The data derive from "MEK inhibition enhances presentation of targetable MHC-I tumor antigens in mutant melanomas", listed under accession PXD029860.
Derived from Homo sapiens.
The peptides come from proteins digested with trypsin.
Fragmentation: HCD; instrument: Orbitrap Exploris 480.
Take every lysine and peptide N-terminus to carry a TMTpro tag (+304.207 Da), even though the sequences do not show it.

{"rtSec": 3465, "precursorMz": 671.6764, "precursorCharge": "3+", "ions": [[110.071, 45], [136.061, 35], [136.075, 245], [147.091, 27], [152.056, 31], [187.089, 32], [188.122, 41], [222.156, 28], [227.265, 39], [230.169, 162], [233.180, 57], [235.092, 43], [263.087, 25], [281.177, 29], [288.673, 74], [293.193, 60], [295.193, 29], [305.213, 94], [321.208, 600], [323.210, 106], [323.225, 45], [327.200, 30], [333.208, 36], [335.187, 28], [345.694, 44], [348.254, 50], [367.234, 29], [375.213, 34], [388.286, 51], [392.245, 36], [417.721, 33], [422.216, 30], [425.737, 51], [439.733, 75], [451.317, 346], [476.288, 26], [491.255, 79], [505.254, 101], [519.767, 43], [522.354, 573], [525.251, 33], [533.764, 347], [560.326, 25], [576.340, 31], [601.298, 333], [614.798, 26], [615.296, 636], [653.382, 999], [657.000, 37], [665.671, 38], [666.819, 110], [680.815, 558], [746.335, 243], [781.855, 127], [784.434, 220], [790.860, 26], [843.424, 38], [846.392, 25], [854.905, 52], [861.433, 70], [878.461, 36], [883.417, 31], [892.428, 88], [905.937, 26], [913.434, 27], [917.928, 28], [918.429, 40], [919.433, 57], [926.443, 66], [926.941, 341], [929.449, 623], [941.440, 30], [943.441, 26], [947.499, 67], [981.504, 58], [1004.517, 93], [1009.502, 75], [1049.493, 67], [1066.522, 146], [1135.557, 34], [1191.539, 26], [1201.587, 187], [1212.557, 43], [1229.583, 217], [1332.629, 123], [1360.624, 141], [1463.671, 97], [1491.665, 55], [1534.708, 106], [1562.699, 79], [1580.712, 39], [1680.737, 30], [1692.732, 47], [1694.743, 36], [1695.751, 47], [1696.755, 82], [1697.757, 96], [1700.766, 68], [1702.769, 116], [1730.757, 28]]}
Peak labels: 136.075 = Y immonium, 235.092 = int(MM-CO), 263.087 = int(MM), 288.673 = b2++, 305.213 = intact tag, 327.200 = y3++, 345.694 = b3++, 439.733 = b5++, 451.317 = y1, 505.254 = b6++, 522.354 = y2, 525.251 = b7-NH3++, 533.764 = b7++, 576.340 = b2, 615.296 = b8++, 665.671 = precursor-H2O+++, 680.815 = b9++, 746.335 = b10++, 781.855 = b11++, 784.434 = y4, 861.433 = b5-NH3, 878.461 = b5, 947.499 = y5, 981.504 = a6, 1004.517 = y6, 1009.502 = b6, 1049.493 = b7-NH3, 1066.522 = b7, 1135.557 = y7, 1201.587 = a8, 1212.557 = b8-NH3, 1229.583 = b8, 1332.629 = a9, 1360.624 = b9, 1463.671 = a10, 1491.665 = b10, 1534.708 = y11-H2O, 1562.699 = b11
Proposed peptide: RDNSTMGYMMAK (99%)
Elemental formula: C72[13C]14H143N19[15N]4O25S3 | Explained intensity: 50% | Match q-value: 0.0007 | Measured neutral mass: 2012.007 Da | Peptide ends: one end was not made by the enzyme | Stretches of unproven order: R1-D2, S4-T5